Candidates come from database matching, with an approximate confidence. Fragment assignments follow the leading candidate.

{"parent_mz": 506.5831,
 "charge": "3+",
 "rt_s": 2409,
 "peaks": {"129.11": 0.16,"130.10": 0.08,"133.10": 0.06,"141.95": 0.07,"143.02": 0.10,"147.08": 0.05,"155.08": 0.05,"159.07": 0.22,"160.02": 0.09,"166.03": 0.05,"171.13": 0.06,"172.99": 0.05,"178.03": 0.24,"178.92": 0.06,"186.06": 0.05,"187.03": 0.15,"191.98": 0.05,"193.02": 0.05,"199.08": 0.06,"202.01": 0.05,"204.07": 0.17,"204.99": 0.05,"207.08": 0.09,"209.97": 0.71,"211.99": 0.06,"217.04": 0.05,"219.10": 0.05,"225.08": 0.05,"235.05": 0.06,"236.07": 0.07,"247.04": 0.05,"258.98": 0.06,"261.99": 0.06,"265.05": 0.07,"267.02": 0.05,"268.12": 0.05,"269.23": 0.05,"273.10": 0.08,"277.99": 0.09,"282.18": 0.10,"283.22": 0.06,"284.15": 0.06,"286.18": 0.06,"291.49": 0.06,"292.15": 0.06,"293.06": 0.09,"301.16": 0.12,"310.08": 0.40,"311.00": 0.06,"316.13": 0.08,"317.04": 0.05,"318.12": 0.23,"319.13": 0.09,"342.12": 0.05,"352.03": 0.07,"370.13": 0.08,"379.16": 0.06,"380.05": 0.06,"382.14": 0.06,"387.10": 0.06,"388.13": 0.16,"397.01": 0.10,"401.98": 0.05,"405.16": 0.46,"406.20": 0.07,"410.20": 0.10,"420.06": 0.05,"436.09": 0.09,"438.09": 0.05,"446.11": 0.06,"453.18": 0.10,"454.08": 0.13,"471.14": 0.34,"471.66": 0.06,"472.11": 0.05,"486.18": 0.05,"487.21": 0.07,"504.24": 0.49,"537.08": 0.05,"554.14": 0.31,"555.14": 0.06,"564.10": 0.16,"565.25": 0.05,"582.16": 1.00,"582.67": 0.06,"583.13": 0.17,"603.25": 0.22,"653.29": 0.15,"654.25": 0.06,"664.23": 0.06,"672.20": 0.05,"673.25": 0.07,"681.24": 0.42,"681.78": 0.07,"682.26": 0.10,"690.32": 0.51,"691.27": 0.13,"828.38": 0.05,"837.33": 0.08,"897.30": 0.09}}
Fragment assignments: y1 147.08; y2 204.07; y3 318.12; y4 405.16; y5 504.24; y6 603.25; y7 690.32; y8 837.33; b1 172.99; b2 310.08; b3 397.01; b4 454.08; b5 582.16; b6 681.24; b7 828.38; y1-H2O 129.11; y2-H2O 186.06; y2-NH3 187.03; y3-NH3 301.16; y4-H2O 387.10; y4-NH3 388.13; y5-H2O 486.18; y5-NH3 487.21; y8-H2O++ 410.20; b4-H2O 436.09; b5-H2O 564.10; b8-H2O 897.30; a5 554.14; a6 653.29; y4 13C 406.20; b5-H2O 13C 565.25; y7 13C 691.27
Matches:
1) (cam)-DHSGQVFSVVSNGK (0.80)
2) DH(cam)SGQVFSVVSNGK (0.05)
3) something unlisted (0.15)
Observed mass: 1516.727 Da

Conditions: Digested with trypsin. The peptide ions were fragmented by HCD. The fragment scans are low resolution (about ±0.5 m/z).